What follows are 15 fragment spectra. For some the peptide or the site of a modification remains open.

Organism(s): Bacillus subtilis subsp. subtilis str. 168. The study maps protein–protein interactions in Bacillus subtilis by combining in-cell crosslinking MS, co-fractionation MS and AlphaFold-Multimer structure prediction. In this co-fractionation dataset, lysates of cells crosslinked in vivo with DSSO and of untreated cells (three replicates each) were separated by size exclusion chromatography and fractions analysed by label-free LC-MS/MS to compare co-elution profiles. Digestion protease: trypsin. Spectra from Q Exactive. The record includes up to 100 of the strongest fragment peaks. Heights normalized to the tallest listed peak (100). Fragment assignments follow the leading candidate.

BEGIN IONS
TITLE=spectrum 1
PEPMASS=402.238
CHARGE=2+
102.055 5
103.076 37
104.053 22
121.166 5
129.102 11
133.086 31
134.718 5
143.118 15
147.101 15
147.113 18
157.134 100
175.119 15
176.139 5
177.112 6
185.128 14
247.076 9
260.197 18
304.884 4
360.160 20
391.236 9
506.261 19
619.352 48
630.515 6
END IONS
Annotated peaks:
- a2, 157.134
- y5, 619.352
- immonium M, 104.053
- int LDM, 360.160
- y4, 506.261
- y1, 147.113
- y2, 260.197
- b2, 185.128
- y1-H2O, 129.102
- int DM, 247.076
- y3, 391.236
Interpretation: ALLDMLK
Match confidence: 45%
Other possibilities: ALLDMIK (prob. 45%)
Observed mass: 802.461 Da

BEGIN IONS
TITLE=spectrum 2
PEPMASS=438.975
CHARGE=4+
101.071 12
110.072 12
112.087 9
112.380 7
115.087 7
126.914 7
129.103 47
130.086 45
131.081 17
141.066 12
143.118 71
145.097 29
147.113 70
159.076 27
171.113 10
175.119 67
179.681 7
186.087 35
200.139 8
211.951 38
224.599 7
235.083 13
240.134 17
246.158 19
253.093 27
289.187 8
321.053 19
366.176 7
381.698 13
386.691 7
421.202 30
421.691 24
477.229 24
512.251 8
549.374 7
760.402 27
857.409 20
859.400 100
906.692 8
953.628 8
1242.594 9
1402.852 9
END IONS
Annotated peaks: -
Interpretation: no peptide assigned
Observed mass: 1751.871 Da

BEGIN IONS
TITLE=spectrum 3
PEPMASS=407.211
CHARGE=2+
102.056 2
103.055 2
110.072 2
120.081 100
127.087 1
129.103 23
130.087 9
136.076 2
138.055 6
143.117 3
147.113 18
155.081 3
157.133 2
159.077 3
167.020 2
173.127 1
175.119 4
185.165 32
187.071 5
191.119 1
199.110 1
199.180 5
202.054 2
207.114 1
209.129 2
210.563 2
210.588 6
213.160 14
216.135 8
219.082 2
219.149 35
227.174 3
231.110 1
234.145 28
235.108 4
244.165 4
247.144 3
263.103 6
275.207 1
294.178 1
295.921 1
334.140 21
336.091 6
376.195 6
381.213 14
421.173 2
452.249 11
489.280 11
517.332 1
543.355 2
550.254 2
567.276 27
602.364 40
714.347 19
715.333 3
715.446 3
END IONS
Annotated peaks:
- immonium F, 120.081
- a2, 219.149
- y2, 234.145
- y5, 567.276
- y1-H2O, 129.103
- int FDA, 334.140
- y6, 714.347
- y1, 147.113
- y3, 381.213
- y4, 452.249
- y1-NH3, 130.087
- y2-H2O, 216.135
- int FD, 263.103
- int DA, 187.071
- int FS, 235.108
- b2, 247.144
- int DA-CO, 159.077
- y5-NH3, 550.254
- int DAFS, 421.173
- int FS-CO, 207.114
Interpretation: VFDAFSK
Match confidence: 98%
Calculated mass: 812.4069 Da | Observed mass: 812.407 Da | Residues the ladder does not order: none

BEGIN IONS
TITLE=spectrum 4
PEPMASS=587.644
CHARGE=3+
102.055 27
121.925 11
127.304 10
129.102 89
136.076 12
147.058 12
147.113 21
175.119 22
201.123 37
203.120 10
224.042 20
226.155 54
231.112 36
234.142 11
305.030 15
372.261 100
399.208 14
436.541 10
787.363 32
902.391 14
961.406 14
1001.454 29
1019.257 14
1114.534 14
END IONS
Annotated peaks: -
Interpretation: unknown
Observed mass: 1759.910 Da

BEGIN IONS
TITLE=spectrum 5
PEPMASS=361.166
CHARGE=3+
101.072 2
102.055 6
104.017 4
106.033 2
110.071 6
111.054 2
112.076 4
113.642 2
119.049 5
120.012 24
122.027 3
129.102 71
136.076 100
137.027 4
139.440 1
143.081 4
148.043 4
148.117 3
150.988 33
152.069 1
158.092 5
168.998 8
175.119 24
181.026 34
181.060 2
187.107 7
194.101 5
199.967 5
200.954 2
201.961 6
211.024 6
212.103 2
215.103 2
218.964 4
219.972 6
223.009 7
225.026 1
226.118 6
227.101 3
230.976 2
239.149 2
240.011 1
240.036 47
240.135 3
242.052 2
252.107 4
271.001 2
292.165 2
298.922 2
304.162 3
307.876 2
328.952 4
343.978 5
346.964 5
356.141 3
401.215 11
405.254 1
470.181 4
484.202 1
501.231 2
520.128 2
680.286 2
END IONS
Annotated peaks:
- y1, 175.119
- y3, 401.215
- immonium H, 110.071
- immonium E, 102.055
- y1-NH3, 158.092
- b4, 470.181
- y2, 304.162
- b3, 356.141
Interpretation: SMHNPNPER
Match confidence: 60%
Observed mass: 1080.476 Da

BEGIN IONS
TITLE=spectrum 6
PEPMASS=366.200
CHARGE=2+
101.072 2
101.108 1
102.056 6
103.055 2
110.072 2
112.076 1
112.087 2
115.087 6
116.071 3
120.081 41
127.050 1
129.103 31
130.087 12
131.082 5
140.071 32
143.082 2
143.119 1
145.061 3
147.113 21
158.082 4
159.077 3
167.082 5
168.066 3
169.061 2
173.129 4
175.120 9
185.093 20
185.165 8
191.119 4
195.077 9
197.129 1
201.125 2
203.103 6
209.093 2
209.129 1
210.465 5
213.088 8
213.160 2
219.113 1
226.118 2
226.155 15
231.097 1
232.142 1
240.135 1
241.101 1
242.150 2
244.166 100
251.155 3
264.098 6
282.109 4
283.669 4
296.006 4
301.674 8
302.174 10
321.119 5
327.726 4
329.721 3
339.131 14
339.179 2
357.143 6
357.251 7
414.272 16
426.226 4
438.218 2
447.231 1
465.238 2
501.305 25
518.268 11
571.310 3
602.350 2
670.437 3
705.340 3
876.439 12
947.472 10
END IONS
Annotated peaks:
- y2, 244.166
- y1-H2O, 129.103
- y5, 501.305
- y1, 147.113
- y4, 414.272
- y2-H2O, 226.155
- y1-NH3, 130.087
- b2-H2O, 213.088
- y3, 357.251
- a1, 102.056
- b4-H2O, 357.143
- a2, 203.103
- y5²⁺, 251.155
- y6, 602.350
- y5-H2O²⁺, 242.150
- immonium K, 101.108
- b2, 231.097
Interpretation: ETSGLPK
Match confidence: 95%
Calculated mass: 730.3861 Da | Observed mass: 730.385 Da | Residues the ladder does not order: none

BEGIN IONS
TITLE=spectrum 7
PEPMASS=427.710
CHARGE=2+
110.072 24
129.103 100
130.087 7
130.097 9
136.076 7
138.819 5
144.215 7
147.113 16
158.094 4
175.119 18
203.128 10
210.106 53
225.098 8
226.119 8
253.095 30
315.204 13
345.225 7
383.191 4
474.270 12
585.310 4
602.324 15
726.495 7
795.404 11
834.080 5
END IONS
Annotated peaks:
- b2, 253.095
- immonium H, 110.072
- y1, 175.119
- y5, 602.324
- y4, 474.270
- a2, 225.098
- y3, 345.225
- y5-NH3, 585.310
- y1-NH3, 158.094
Interpretation: DHQEGIR
Match confidence: 85%
Calculated mass: 853.4042 Da | Observed mass: 853.405 Da | Residues the ladder does not order: D1-H2, G5-I6

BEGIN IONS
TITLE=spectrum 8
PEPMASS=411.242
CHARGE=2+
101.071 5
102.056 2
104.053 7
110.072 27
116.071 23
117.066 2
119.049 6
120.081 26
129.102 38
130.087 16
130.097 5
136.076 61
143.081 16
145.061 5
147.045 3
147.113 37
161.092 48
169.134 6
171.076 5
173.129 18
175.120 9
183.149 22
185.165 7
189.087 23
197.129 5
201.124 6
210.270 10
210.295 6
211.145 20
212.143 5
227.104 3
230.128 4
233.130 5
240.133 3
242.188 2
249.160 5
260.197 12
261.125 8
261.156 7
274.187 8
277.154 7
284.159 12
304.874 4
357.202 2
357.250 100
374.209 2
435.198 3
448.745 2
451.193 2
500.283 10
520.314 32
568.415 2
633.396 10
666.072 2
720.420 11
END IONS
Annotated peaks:
- y3, 357.250
- immonium Y, 136.076
- a2, 161.092
- y1-H2O, 129.102
- y1, 147.113
- y4, 520.314
- b2, 189.087
- int PL-CO, 183.149
- int PL, 211.145
- int SL-CO, 173.129
- y1-NH3, 130.087
- y2, 260.197
- b3-H2O, 284.159
- y5, 633.396
- int YP, 261.125
- int LY, 277.154
- int SL, 201.124
- int YP-CO, 233.130
- b2-H2O, 171.076
- int LY-CO, 249.160
- int LYP, 374.209
- y2-H2O, 242.188
Interpretation: TSLYPLK
Match confidence: 98%
Calculated mass: 820.4695 Da | Observed mass: 820.469 Da | Residues the ladder does not order: T1-S2

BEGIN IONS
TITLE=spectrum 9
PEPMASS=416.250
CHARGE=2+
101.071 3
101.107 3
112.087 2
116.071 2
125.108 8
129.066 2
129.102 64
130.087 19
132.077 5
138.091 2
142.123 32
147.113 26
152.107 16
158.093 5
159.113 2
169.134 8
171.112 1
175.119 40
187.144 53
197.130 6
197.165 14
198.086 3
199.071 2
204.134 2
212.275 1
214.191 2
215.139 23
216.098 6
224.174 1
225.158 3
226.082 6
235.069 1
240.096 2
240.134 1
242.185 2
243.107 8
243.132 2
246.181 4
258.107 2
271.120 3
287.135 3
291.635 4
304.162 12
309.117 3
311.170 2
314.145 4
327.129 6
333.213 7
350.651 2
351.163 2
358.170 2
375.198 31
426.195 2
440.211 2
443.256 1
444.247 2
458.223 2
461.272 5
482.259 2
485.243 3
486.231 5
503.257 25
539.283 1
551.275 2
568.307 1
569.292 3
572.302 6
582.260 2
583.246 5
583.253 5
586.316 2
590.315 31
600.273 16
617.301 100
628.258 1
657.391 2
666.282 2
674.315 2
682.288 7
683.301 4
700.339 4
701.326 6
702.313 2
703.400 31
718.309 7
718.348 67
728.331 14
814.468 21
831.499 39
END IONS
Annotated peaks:
- y1-H2O, 129.102
- prec, 831.499
- y6, 703.400
- y5, 590.315
- y1, 147.113
- y1-NH3, 130.087
- y3, 333.213
- y5-H2O, 572.302
- y4, 461.272
- y2, 246.181
- a1, 101.107
- immonium Q, 101.071
- b5-NH3, 569.292
- b2-NH3, 225.158
- b5, 586.316
- b4-NH3, 482.259
- a2, 214.191
- y4-NH3, 444.247
- b2, 242.185
- b2-H2O, 224.174
- b5-H2O, 568.307
Interpretation: KIEQSVK
Match confidence: 98%
Calculated mass: 830.4862 Da | Observed mass: 830.485 Da | Residues the ladder does not order: none

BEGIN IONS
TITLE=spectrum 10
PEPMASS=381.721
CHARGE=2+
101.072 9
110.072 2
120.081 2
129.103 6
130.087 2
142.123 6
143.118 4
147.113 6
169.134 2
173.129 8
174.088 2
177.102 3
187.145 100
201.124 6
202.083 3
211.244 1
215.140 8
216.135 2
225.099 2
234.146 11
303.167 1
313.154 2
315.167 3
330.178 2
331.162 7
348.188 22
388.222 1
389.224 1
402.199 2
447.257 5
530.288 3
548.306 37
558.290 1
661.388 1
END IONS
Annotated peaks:
- a2, 187.145
- y5, 548.306
- y3, 348.188
- y2, 234.146
- int TV-CO, 173.129
- b2, 215.140
- y3-NH3, 331.162
- int TV, 201.124
- y1-H2O, 129.103
- y1, 147.113
- y4, 447.257
- int TVN, 315.167
- int NS, 202.083
- y2-H2O, 216.135
- y3-H2O, 330.178
- int TVNS, 402.199
- y1-NH3, 130.087
- int NS-CO, 174.088
- y6, 661.388
Interpretation: TITVNSK
Match confidence: 99%
Calculated mass: 761.4283 Da | Observed mass: 761.427 Da | Residues the ladder does not order: none

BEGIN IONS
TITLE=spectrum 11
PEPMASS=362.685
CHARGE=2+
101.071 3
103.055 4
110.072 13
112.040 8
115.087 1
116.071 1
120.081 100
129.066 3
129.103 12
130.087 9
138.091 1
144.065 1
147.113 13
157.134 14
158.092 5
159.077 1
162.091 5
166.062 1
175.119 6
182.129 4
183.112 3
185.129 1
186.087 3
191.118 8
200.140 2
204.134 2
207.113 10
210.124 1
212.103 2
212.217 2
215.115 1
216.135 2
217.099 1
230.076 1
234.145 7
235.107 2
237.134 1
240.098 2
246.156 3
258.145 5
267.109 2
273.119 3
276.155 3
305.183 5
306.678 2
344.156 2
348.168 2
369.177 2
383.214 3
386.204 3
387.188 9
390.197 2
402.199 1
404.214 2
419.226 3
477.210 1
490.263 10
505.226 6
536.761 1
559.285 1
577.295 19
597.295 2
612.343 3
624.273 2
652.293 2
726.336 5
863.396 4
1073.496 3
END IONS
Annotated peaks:
- immonium F, 120.081
- y6, 577.295
- y1, 147.113
- y1-H2O, 129.103
- a2, 207.113
- y5, 490.263
- y1-NH3, 130.087
- y2, 234.145
- int AN-CO, 158.092
- y3, 305.183
- int AN, 186.087
- y4, 419.226
- int SAN, 273.119
- int SANA, 344.156
- b2, 235.107
- y2-H2O, 216.135
- y6-H2O, 559.285
- b2-H2O, 217.099
- y4-NH3, 402.199
- int SA, 159.077
Interpretation: FSANASK
Match confidence: 98%
Calculated mass: 723.3552 Da | Observed mass: 723.355 Da | Residues the ladder does not order: none

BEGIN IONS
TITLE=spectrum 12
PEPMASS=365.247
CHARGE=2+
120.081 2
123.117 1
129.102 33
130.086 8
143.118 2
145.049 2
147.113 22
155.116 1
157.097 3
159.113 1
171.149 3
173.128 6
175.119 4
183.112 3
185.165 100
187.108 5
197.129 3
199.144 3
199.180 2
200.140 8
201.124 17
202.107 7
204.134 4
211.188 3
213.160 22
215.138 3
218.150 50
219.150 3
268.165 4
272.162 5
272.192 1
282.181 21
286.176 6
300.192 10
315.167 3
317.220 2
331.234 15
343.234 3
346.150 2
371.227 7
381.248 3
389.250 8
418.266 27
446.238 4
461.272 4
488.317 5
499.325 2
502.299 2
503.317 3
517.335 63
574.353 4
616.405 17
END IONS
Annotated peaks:
- a2, 185.165
- y5, 517.335
- y2, 218.150
- y1-H2O, 129.102
- y4, 418.266
- y1, 147.113
- b2, 213.160
- y6, 616.405
- y2-NH3, 201.124
- y3, 331.234
- y6-NH3²⁺, 300.192
- y1-NH3, 130.086
- y2-H2O, 200.140
- int VSIA, 371.227
- int VVS, 286.176
- int VS, 187.108
- int SIA, 272.162
- int VVS-H2O, 268.165
- int VV, 199.144
- int VV-CO, 171.149
- b4-H2O, 381.248
- y5-H2O, 499.325
- int VS-CO, 159.113
Interpretation: LVVSIAK
Match confidence: 98%
Calculated mass: 728.4796 Da | Observed mass: 728.479 Da | Residues the ladder does not order: none

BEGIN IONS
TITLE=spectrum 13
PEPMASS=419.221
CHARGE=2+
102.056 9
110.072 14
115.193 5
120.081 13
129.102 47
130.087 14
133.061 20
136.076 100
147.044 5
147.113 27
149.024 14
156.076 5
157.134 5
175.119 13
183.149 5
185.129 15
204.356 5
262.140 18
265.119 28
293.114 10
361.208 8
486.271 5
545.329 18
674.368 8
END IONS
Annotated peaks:
- immonium Y, 136.076
- y1-H2O, 129.102
- a2, 265.119
- y1, 147.113
- y2, 262.140
- y5, 545.329
- int AL, 185.129
- y1-NH3, 130.087
- b2, 293.114
- immonium E, 102.056
- y3, 361.208
- y6, 674.368
- int AL-CO, 157.134
Interpretation: YEALVDK
Match confidence: 90%
Calculated mass: 836.4280 Da | Observed mass: 836.427 Da | Residues the ladder does not order: A3-L4

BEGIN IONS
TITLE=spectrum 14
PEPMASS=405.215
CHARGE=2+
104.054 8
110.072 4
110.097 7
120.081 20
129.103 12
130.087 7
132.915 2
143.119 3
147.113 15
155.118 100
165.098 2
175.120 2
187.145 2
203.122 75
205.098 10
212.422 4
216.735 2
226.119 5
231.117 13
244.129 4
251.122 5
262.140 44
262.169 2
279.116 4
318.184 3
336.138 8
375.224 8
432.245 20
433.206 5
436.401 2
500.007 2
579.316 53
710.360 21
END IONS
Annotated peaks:
- a2, 203.122
- y5, 579.316
- y2, 262.140
- y6, 710.360
- immonium F, 120.081
- y4, 432.245
- y1, 147.113
- b2, 231.117
- y1-H2O, 129.103
- int FG, 205.098
- y3, 375.224
- int MFG, 336.138
- immonium M, 104.054
- y1-NH3, 130.087
- int FGLD, 433.206
- int MF-CO, 251.122
- int MF, 279.116
- y2-H2O, 244.129
- int FGL, 318.184
Interpretation: VMFGLDK
Match confidence: 99%
Calculated mass: 808.4153 Da | Observed mass: 808.415 Da | Residues the ladder does not order: none

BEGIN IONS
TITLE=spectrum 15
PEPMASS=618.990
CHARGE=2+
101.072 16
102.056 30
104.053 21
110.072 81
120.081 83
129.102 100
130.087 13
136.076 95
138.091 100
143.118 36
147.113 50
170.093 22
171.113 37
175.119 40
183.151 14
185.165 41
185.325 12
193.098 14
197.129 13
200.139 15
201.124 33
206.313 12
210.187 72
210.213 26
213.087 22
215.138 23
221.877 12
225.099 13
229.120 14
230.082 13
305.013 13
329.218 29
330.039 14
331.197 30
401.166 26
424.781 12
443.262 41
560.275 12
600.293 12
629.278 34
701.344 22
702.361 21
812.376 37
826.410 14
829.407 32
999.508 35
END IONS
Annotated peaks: -
Interpretation: unassigned
Observed mass: 1235.965 Da